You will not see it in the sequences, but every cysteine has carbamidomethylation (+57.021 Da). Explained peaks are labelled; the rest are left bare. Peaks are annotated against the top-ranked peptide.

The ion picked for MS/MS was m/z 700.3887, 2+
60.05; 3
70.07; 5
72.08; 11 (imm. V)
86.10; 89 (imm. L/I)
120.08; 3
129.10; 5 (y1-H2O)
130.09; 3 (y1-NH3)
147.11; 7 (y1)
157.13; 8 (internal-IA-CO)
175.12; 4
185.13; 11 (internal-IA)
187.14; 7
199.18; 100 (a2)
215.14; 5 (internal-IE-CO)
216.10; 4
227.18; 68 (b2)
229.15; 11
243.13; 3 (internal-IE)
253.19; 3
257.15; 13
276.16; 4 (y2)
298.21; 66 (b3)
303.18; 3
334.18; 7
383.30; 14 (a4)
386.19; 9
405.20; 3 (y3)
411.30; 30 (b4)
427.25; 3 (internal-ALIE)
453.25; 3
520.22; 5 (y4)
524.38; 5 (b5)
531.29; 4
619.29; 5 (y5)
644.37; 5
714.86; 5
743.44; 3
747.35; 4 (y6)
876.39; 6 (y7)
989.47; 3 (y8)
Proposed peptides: {"IIALIEQVDEEK": 0.99}
Modified residues: none
Theoretical neutral mass: 1398.7606 Da
Explained intensity: 84%
Cleavages seen: 10 of 11
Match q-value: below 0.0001
Source protein: (2E,6E)-farnesyl diphosphate synthase (CNAG_02084, J9VSY8)
Position in protein: 343-354
Species: Cryptococcus neoformans
Observed mass: 1398.763 Da
Order taken from the database: none

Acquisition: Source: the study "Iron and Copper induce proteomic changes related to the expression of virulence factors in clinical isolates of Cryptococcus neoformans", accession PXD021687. Organism(s): Cryptococcus neoformans VNI. Sample conditions: strain: clinical isolate 2807 (VNI); material: cytoplasmic protein extract of yeast cells; medium: minimal medium. For digestion, trypsin was used. Mass spectrometer: Q Exactive HF.